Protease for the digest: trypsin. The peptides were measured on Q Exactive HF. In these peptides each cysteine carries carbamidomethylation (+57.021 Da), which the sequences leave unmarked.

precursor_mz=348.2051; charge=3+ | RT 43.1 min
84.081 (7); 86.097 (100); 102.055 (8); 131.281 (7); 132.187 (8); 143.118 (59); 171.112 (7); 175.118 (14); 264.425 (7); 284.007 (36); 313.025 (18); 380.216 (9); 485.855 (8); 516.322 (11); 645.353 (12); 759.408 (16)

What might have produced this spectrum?
1. GLINEVNKR (98%)

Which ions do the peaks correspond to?
84.081 immonium K-17 | 86.097 immonium L/I | 102.055 immonium E | 143.118 a(2) | 171.112 b(2) | 175.118 y(1) | 516.322 y(4) | 759.408 y(6)

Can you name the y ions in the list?
y1, y4 and y6.

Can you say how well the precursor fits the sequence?
The calculated m/z comes out at 348.2050, for an error of +0.4 ppm.

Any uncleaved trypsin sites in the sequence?
Missed after K8; count 1.

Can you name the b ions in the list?
b2.